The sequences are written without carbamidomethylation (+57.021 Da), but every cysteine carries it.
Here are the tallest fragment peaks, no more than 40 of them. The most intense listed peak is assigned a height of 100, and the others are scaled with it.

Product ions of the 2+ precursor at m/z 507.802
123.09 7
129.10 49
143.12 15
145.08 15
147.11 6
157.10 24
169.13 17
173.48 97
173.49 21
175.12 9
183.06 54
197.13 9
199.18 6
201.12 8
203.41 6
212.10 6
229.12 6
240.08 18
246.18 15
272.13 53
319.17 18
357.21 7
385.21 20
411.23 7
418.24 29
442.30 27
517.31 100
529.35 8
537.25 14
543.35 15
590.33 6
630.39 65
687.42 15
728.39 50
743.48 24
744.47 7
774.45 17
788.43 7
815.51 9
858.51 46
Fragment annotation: 175.12 is y1+, 319.17 is y3+, 418.24 is y4+, 517.31 is y5+, 630.39 is y6+, 743.48 is y7+, 858.51 is y8+, 157.10 is b2+, 272.13 is b3+, 385.21 is b4+, 129.10 is a2+, 357.21 is a4+, 201.12 is DL-CO internal, 229.12 is DL internal
Assignment: GVDLIVVGSR 99%
Formula: C44H79N13O14
Calculated monoisotopic mass: 1013.5869 Da
Explained intensity: 49%
Organism: Nitratidesulfovibrio vulgaris
Neutral mass: 1013.589 Da
Order not fixed by the main ion series: G1-V2, G8-S9

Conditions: The analysed material came from Nitratidesulfovibrio vulgaris str. Hildenborough. The proteins had been digested by trypsin. Tandem mass spectra were obtained on Orbitrap Fusion by means of HCD fragmentation.